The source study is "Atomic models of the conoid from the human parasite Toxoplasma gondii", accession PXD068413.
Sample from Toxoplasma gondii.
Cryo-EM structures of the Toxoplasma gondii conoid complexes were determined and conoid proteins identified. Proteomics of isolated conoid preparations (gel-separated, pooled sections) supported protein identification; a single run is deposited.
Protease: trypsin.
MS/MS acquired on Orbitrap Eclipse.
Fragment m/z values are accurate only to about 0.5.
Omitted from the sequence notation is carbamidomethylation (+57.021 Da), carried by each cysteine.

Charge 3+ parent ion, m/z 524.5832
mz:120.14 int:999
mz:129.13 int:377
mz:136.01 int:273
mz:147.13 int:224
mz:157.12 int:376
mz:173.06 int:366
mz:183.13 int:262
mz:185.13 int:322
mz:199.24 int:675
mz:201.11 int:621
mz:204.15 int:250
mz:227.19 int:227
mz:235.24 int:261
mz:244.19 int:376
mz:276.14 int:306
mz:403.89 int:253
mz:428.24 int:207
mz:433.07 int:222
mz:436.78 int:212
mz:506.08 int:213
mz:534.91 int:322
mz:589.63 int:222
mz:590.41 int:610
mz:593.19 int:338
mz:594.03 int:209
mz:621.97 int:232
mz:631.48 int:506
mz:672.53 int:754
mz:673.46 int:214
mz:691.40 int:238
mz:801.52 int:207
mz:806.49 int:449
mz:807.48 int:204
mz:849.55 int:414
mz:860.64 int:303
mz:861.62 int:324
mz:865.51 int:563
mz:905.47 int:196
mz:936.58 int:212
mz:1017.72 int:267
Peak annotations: F immonium = 120.14 | y11^2+ = 672.53 | a2 = 201.11 | y5 = 590.41 | y7 = 806.49 | y1-H2O = 129.13 | y9^2+ = 534.91 | Y immonium = 136.01 | y7^2+ = 403.89 | y2 = 204.15 | y6 = 691.40 | y1 = 147.13 | y7 isotope = 807.48 | y8 = 905.47
Proposed sequence: EVFQYVDTDRDGK (high)
Mods: none; Elemental formula: C68H102N18O25; Calculated mass: 1570.7264 Da; Explained intensity: 42%; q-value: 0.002; Species: Toxoplasma gondii; Measured neutral mass: 1570.728 Da; Order taken from the database: E1-V2, F3-Q4, D9-D11